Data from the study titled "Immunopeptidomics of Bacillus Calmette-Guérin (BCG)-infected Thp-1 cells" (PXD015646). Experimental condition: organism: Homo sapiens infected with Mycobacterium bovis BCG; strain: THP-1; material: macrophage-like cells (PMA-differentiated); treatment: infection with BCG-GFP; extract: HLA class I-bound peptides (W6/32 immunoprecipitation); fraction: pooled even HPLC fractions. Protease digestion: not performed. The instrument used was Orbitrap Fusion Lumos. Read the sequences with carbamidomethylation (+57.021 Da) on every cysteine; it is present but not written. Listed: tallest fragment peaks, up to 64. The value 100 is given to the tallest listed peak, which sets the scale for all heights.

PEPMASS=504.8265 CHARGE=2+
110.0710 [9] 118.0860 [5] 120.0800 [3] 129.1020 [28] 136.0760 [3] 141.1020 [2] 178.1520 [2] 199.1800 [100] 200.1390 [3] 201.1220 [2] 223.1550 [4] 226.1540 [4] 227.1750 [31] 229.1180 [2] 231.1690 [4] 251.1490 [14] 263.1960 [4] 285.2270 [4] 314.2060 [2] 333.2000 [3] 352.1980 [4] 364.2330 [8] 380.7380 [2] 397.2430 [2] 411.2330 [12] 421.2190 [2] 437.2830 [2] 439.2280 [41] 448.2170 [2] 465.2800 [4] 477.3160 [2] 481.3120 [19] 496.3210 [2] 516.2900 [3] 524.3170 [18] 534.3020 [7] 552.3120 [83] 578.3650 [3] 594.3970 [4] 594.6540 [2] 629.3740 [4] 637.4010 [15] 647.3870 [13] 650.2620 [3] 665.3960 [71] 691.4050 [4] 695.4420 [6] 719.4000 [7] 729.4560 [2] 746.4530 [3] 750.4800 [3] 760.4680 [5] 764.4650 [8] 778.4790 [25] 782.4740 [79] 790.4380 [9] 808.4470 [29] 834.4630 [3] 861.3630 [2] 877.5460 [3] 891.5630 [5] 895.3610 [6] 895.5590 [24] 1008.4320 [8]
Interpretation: LLSTLHLLV
Match confidence: 99%
PTMs: none
Chemical formula: C48H85N11O12
Calculated monoisotopic mass: 1007.6379 Da
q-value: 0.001
Source protein: Gamma-parvin (PARVG, Q9HBI0)
Protein positions: 136-144
Precursor neutral mass: 1007.638 Da
Peak annotations:
- y1, 118.0860
- y2, 231.1690
- y4, 481.3120
- y5, 594.3970
- y6, 695.4420
- y7, 782.4740
- y8, 895.5590
- b2, 227.1750
- b3, 314.2060
- b6, 665.3960
- b6(2+), 333.2000
- b7, 778.4790
- b8, 891.5630
- y7-18, 764.4650
- y8-18, 877.5460
- b4-18, 397.2430
- b6-18, 647.3870
- b7-18, 760.4680
- b7-18(2+), 380.7380
- b8-18(2+), 437.2830
- a2, 199.1800
- a6, 637.4010
- a7, 750.4800
- int(LS), 201.1220
- int(LH-28), 223.1550
- int(LH), 251.1490
- int(TLH), 352.1980
- int(LHL), 364.2330
- int(STLH), 439.2280
- int(TLHL), 465.2800
- int(LHLL), 477.3160
- imm H, 110.0710